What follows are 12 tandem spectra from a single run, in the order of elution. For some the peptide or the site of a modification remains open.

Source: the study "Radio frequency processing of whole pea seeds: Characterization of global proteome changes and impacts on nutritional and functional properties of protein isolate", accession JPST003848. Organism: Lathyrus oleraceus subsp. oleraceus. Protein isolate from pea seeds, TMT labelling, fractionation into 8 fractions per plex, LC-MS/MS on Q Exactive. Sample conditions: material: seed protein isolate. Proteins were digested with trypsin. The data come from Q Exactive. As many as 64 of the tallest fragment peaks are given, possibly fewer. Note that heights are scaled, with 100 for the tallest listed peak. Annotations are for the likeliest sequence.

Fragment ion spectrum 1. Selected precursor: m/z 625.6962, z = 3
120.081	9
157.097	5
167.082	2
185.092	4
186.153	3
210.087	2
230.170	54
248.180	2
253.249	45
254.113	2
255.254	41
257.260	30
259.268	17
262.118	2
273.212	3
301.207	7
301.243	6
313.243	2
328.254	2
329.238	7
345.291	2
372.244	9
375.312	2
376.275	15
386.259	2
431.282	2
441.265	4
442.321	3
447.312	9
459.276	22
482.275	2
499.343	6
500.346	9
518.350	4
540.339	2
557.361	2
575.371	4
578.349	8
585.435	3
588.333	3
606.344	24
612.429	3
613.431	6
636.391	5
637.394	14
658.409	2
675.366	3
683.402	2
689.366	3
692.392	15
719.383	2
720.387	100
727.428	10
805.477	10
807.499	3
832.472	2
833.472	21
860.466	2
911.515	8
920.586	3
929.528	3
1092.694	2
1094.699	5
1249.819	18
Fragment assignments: 720.387 b5 | 230.170 intact tag | 606.344 b4 | 459.276 b3 | 833.472 b6 | 692.392 a5 | 376.275 y1 | 727.428 y6-18 | 805.477 a6 | 120.081 Imm-F | 372.244 b2 | 447.312 y2 | 911.515 y8-18 | 578.349 y10^2+ | 301.207 b1 | 157.097 internal PS-28 | 185.092 internal PS | 575.371 y4 | 518.350 y3 | 441.265 b3-18 | 929.528 y8 | 588.333 b4-18 | 273.212 a1 | 262.118 internal FN | 557.361 y4-18 | 431.282 a3 | 167.082 internal PS-18 | 658.409 y5 | 832.472 y7
Candidate peptides:
1) (+229.16)-AASFNIIPSST(-18.01)GAAK(+229.16) (confidence 65%)
2) (+229.16)-AASFNIIPSS(-18.01)TGAAK(+229.16) (confidence 25%)
Measured neutral mass: 1874.067 Da

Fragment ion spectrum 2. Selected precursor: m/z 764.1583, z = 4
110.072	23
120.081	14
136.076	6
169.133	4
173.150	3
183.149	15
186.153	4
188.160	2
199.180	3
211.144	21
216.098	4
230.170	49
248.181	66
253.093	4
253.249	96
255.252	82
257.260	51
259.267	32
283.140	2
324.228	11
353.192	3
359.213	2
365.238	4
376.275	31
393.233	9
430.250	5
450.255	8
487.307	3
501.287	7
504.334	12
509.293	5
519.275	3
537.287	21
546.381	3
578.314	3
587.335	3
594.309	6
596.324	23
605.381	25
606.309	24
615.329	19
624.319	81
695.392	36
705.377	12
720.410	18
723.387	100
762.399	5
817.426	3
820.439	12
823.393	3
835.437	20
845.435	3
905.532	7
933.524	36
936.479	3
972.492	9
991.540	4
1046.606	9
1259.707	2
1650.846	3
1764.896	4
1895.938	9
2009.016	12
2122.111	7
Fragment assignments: 723.387 b5 | 624.319 b4 | 230.170 intact tag | 695.392 a5 | 933.524 b7 | 606.309 b4-18 | 110.072 Imm-H | 596.324 a4 | 537.287 b3 | 120.081 Imm-F | 705.377 b5-18 | 820.439 b6 | 324.228 internal PLL | 1046.606 b8 | 393.233 b1 | 450.255 b2 | 905.532 a7 | 136.076 Imm-Y | 509.293 a3 | 365.238 a1 | 519.275 b3-18 | 817.426 y12^2+
Candidate peptides:
1) (+229.16)-YGSSVPLLLM(+15.99)NSFNTHDDTQK(+229.16)IV (confidence 85%)
Source protein: UTP--glucose-1-phosphate uridylyltransferase (KIW84_021447, A0A9D4Y9Y0)
Location: 127-149
Taxon: Pisum sativum
Measured neutral mass: 3052.604 Da

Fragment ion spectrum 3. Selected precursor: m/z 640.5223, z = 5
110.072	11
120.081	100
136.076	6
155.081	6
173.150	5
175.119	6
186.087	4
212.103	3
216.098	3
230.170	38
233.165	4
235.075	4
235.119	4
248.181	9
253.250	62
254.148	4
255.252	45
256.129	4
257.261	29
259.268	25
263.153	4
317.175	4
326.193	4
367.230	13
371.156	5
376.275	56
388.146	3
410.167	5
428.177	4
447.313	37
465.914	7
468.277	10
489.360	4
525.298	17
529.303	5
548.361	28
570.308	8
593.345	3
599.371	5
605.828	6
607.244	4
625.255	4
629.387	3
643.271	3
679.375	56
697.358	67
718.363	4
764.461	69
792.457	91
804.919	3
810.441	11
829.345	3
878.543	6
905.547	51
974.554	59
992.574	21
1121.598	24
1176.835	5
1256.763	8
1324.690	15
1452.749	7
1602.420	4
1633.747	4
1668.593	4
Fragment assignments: 120.081 Imm-F | 792.457 b6 | 764.461 a6 | 697.358 y4 | 974.554 b8-18 | 376.275 y1 | 679.375 b5 | 905.547 b7 | 230.170 intact tag | 447.313 y2 | 548.361 y3 | 1121.598 b9-18 | 992.574 b8 | 525.298 b3 | 1324.690 b11 | 367.230 b1 | 110.072 Imm-H | 810.441 y5 | 468.277 b2 | 570.308 b9^2+ | 1452.749 b13 | 605.828 b10^2+ | 155.081 internal GP | 371.156 internal PGTN[+0.9840] | 186.087 internal AN | 718.363 b13-17^2+ | 235.075 internal SM[+15.9949] | 428.177 internal PGTN[+0.9840]G | 254.148 b3-18^2+ | 256.129 internal TGP | 263.153 b3^2+ | 388.146 internal N[+0.9840]GSQ | 212.103 internal GPG | 216.098 internal SQ
Candidate peptides:
1) [+229.1629]-HTGPGILSM[+15.9949]ANAGPGTN[+0.9840]GSQFFIC[+45.9877]TAK[+229.1629] (confidence 80%)
Measured neutral mass: 3197.575 Da

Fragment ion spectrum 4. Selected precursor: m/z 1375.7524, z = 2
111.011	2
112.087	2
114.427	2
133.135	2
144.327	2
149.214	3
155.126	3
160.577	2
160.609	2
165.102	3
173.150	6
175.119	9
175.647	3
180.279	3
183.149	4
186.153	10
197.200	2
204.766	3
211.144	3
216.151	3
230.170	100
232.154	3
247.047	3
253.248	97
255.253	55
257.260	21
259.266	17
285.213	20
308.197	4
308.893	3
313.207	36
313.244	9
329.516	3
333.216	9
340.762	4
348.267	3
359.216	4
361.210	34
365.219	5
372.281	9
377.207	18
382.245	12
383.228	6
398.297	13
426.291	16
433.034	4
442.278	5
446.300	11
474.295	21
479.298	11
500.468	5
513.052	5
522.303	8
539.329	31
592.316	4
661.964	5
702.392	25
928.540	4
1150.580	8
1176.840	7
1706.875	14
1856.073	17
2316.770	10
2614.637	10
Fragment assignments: none made
Candidate peptides: not identified
Measured neutral mass: 2749.490 Da

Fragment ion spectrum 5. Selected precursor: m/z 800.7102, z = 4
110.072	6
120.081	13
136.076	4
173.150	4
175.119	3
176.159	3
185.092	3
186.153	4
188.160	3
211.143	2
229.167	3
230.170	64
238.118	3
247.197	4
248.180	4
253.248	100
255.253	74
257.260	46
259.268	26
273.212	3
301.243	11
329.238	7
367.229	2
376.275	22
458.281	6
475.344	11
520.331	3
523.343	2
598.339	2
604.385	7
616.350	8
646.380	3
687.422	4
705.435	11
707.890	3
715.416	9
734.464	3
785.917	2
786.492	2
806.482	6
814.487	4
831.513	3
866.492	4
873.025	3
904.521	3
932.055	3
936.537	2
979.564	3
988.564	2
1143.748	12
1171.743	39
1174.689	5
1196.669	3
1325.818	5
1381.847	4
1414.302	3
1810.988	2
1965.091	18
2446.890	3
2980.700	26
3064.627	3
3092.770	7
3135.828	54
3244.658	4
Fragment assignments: none made
Candidate peptides: unknown
Measured neutral mass: 3198.812 Da

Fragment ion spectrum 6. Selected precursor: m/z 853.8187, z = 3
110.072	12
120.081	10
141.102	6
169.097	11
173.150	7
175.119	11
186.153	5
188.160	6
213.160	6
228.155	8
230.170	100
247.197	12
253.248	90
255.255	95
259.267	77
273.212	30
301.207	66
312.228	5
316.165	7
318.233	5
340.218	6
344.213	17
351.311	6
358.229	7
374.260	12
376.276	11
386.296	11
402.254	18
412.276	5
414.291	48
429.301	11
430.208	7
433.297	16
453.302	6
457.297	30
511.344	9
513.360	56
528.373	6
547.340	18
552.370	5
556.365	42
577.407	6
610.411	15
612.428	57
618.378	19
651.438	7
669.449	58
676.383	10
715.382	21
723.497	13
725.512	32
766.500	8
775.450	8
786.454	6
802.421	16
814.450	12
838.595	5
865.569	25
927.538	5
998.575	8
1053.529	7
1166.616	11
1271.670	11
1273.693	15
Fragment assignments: 230.170 intact tag | 669.449 b4 | 556.365 b3 | 457.297 b2 | 865.569 b6 | 618.378 y4 | 547.340 y3 | 344.213 b1 | 110.072 Imm-H | 376.276 y1 | 1166.616 y10 | 429.301 a2 | 120.081 Imm-F | 766.500 b5 | 1053.529 y9 | 316.165 internal PAF | 430.208 internal PAFN | 651.438 b4-18 | 528.373 a3
Candidate peptides:
1) (+229.16)-NLVLPVPAFNVIN(-17.03)GGSHAGNK(+229.16) (confidence 60%)
2) (+229.16)-NLVLPVPAFN(-17.03)VINGGSHAGNK(+229.16) (confidence 5%)
Measured neutral mass: 2558.434 Da

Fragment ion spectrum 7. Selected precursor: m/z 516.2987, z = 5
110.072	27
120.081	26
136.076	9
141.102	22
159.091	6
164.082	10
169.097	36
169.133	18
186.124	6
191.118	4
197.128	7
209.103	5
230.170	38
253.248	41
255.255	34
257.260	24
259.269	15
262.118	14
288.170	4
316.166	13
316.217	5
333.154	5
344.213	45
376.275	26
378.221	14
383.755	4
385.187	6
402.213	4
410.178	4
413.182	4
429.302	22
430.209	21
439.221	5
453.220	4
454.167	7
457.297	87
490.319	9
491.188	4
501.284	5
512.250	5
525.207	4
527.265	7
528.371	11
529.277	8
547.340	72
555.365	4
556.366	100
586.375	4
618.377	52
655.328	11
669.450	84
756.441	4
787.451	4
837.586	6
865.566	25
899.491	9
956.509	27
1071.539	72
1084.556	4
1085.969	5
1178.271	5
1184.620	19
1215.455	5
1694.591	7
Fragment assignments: 556.366 b3 | 457.297 b2 | 669.450 b4 | 547.340 y3 | 1071.539 y9 | 618.377 y4 | 344.213 b1 | 230.170 intact tag | 169.097 internal PA | 110.072 Imm-H | 956.509 y8 | 120.081 Imm-F | 376.275 y1 | 865.566 b6 | 141.102 internal PA-28 | 429.302 a2 | 430.209 internal PAFN | 1184.620 y10 | 169.133 internal PV-28 | 378.221 y5^2+ | 262.118 internal FN | 316.166 internal PAF | 528.371 a3 | 899.491 y7 | 490.319 y2 | 529.277 internal PAFNV | 197.128 internal PV | 527.265 y9-18^2+ | 209.103 internal HA | 316.217 a1 | 333.154 internal AFN
Candidate peptides:
1) (+229.16)-NLVLPVPAFNVIN(+0.98)GGSHAGNK(+229.16) (confidence 90%)
Source protein: phosphopyruvate hydratase (KIW84_031434, A0A9D4XT24)
Location: 147-167
Taxon: Pisum sativum
Measured neutral mass: 2576.457 Da

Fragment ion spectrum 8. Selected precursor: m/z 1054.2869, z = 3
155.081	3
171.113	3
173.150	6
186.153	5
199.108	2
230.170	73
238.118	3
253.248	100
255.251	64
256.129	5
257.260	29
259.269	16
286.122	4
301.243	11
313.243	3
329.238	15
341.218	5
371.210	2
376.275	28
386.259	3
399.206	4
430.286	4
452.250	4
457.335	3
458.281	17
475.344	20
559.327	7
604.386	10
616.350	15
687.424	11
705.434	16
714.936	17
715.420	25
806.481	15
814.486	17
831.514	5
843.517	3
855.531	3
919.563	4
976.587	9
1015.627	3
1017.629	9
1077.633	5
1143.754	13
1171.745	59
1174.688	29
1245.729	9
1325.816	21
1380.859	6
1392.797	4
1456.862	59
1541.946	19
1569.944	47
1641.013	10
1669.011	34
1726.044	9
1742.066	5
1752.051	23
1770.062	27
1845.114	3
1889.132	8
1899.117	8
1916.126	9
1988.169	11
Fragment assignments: 230.170 intact tag | 1569.944 b11 | 376.275 y1 | 715.420 b5 | 475.344 y2 | 1541.946 a11 | 458.281 b2 | 705.434 y4 | 329.238 b1 | 616.350 b4 | 301.243 a1 | 687.424 y4-18 | 604.386 y3 | 559.327 b3 | 256.129 internal PTG | 286.122 internal PGM | 430.286 a2 | 238.118 internal PTG-18 | 457.335 y2-18
Candidate peptides:
1) (+229.16)-VETGVIK(+229.16)PGMVATFAPTGLQTEVK(+229.16) (confidence 75%)
Measured neutral mass: 3159.839 Da

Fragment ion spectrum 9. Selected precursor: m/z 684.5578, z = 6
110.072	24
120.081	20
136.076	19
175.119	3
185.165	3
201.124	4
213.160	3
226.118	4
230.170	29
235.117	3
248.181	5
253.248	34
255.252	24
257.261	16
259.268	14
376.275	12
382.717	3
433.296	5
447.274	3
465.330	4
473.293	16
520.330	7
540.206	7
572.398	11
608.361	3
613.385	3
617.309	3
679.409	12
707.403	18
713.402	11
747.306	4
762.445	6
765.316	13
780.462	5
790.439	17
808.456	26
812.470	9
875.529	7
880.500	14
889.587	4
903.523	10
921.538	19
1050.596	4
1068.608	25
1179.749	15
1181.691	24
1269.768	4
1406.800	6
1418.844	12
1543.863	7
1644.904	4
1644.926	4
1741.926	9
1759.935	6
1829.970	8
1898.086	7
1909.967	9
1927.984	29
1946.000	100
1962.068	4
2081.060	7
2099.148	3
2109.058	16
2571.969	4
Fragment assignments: 230.170 intact tag | 110.072 Imm-H | 120.081 Imm-F | 136.076 Imm-Y | 1179.749 y6 | 1418.844 b8 | 376.275 y1 | 572.398 y3 | 1898.086 b13-64 | 1644.926 b10 | 1962.068 b13 | 465.330 y4^2+ | 2099.148 b14
Candidate peptides:
1) (+229.16)-TFNQVEIK(+229.16)PEM(+15.99)IGHYLAEFSISYK(+229.16)PVK(+229.16) as its M+1 isotope (confidence 80%)
2) (+229.16)-TFNQVEIK(+229.16)PEMIGH(+15.99)YLAEFSISYK(+229.16)PVK(+229.16) as its M+1 isotope (confidence 5%)
Measured neutral mass: 4101.303 Da (M+1 peak)

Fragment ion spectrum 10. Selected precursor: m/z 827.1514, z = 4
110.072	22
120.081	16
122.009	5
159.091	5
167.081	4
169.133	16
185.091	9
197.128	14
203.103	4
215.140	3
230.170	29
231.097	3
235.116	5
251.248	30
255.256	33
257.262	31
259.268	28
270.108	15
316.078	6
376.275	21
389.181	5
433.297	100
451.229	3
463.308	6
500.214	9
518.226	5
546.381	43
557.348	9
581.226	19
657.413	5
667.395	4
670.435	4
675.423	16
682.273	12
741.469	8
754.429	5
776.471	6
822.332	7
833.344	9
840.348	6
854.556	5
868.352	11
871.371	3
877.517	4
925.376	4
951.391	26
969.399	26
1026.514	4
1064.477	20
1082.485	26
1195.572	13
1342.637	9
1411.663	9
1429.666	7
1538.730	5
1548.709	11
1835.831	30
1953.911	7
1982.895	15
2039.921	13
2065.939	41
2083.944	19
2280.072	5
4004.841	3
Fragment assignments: 433.297 y2 | 546.381 y3 | 2065.939 b16-18 | 1835.831 b14 | 230.170 intact tag | 969.399 b6 | 1082.485 b7 | 951.391 b6-18 | 110.072 Imm-H | 376.275 y1 | 1064.477 b7-18 | 581.226 b3 | 2083.944 b16 | 169.133 internal PV-28 | 120.081 Imm-F | 675.423 y4 | 1982.895 b15 | 270.108 internal PGD | 197.128 internal PV | 1195.572 b8 | 682.273 b4 | 868.352 b5 | 1548.709 b11-18 | 1342.637 b9 | 1411.663 b10-18 | 185.091 internal TT-18 | 1429.666 b10 | 776.471 y5 | 389.181 internal TWT | 159.091 Imm-W | 657.413 y4-18 | 518.226 internal PGDFT | 2280.072 b18 | 203.103 internal TT | 1026.514 y7 | 877.517 y6 | 231.097 internal TE | 215.140 internal TI
Candidate peptides:
1) [+229.1629]-C[+45.9877]SDTWTILFSHPGDFTPVC[+45.9877]TTELGK[+229.1629] (confidence 90%)
Source protein: thioredoxin-dependent peroxiredoxin (KIW84_072235, A0A9D4ZWX1)
Location: 38-62
Taxon: Pisum sativum
Measured neutral mass: 3304.576 Da

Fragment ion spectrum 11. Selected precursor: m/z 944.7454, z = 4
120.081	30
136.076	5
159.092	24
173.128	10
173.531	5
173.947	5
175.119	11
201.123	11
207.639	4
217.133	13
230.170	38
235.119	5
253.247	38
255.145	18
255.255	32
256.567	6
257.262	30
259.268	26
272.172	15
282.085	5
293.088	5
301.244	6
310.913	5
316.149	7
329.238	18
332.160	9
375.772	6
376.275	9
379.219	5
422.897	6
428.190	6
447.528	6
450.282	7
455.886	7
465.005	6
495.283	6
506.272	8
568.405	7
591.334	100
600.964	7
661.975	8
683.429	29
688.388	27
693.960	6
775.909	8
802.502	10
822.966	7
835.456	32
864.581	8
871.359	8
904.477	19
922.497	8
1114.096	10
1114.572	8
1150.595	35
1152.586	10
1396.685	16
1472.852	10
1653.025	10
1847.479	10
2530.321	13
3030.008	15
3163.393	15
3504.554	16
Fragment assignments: 591.334 b3 | 230.170 intact tag | 1150.595 b8 | 835.456 b5 | 120.081 Imm-F | 683.429 internal DPLK(+229.16) | 688.388 b4 | 159.092 Imm-W | 904.477 b6-18 | 329.238 b1 | 255.145 y2-17 | 1396.685 y13 | 272.172 y2 | 201.123 internal SL | 175.119 y1 | 173.128 internal SL-28 | 332.160 internal PFS | 506.272 y4 | 316.149 internal SLD | 568.405 internal PLK(+229.16) | 301.244 a1
Candidate peptides:
1) (+229.16)-VFDPFSLDVWDPLK(+229.16)DFPFSNSSLSASFPR (confidence 90%)
Measured neutral mass: 3774.952 Da

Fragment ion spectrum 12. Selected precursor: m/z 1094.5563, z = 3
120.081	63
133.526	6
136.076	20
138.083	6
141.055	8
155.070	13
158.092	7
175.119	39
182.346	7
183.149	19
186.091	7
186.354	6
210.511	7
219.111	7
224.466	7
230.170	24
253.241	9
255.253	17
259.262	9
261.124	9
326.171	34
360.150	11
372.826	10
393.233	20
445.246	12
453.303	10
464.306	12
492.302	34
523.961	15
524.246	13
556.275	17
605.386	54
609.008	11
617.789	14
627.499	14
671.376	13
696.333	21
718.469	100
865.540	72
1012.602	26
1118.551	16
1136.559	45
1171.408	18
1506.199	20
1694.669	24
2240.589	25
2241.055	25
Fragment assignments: 718.469 b4 | 865.540 b5 | 120.081 Imm-F | 605.386 b3 | 1136.559 y10 | 175.119 y1 | 492.302 b2 | 326.171 internal PLD | 1012.602 b6 | 230.170 intact tag | 696.333 y6 | 393.233 b1 | 136.076 Imm-Y | 1118.551 y10-18 | 524.246 y4 | 464.306 a2 | 360.150 y3-17 | 261.124 internal YP | 219.111 internal AF | 158.092 y1-17
Candidate peptides:
1) [+229.1629]-YVILFFYPLDFTFVC[+45.9877]PTEITAFSDR as its M+2 isotope (confidence 90%)
Measured neutral mass: 3280.647 Da (M+2 peak)